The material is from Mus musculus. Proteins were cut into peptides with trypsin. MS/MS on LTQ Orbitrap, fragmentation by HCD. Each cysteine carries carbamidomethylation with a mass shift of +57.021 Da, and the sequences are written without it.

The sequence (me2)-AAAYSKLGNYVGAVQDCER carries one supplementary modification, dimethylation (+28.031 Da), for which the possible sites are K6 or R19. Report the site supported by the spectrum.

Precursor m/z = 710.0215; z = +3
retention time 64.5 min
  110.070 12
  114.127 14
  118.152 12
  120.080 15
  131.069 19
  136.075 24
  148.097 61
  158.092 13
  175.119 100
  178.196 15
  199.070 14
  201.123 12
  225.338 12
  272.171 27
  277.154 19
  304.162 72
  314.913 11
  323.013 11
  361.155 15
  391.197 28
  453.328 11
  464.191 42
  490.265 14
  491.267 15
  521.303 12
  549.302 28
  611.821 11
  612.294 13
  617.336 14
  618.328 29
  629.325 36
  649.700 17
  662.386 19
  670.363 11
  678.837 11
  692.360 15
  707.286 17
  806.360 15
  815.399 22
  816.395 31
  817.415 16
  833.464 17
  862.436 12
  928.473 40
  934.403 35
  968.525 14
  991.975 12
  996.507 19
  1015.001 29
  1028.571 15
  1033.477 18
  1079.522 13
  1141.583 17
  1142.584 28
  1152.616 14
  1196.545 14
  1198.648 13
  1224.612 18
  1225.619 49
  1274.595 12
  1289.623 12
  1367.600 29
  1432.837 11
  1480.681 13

K6 fits y1 at 175.119, y2 at 304.162 and y3 at 464.191; the alternative, R19, fails to. The answer is K6, corresponding to (me2)-AAAYSK(me2)LGNYVGAVQDCER.

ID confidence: 0.90
Fragment ions: {"136.075": "imm(Y)", "158.092": "y1-NH3", "175.119": "y1", "304.162": "y2", "391.197": "YVGA internal", "464.191": "y3", "617.336": "b12-H2O(2+)", "707.286": "y5", "806.360": "y6", "862.436": "y15(2+)", "934.403": "y8", "1015.001": "y18(2+)", "1033.477": "y9", "1196.545": "y10", "1367.600": "y12", "1480.681": "y13"}